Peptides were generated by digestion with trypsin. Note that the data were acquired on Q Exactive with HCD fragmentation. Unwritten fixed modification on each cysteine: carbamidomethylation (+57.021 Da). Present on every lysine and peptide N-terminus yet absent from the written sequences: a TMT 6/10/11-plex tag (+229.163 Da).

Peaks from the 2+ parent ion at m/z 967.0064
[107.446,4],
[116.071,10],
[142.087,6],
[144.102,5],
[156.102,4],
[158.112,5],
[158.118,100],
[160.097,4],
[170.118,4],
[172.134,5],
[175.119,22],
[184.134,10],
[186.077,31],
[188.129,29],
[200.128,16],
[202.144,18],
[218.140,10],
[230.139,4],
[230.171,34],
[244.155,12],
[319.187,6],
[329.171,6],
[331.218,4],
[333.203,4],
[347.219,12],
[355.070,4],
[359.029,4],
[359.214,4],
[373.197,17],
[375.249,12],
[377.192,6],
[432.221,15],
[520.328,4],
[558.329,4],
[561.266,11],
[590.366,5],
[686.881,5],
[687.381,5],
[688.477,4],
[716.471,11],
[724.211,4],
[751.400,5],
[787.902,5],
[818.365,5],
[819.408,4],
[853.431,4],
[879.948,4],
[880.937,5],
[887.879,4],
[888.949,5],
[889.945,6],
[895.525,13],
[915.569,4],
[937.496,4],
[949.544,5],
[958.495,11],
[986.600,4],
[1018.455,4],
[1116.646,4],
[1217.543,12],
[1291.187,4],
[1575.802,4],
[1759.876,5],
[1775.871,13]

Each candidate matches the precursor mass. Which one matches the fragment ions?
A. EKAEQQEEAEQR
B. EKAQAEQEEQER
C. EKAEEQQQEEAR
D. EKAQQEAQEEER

Option B.

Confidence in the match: high, 99%
Fragment ions:
- y1+, 175.119
- intact tag, 230.171
- a1+, 331.218
- b1+, 359.214
- y3+, 432.221
- b6++, 558.329
- y4+, 561.266
- b8++, 686.881
- b8++ M+1, 687.381
- a2+, 688.477
- b2+, 716.471
- b9++, 751.400
- y11++, 787.902
- y6+, 818.365
- b11++, 879.948
- b4+, 915.569
- precursor-NH3++, 958.495
- b5+, 986.600
- y8+, 1018.455
- y10+, 1217.543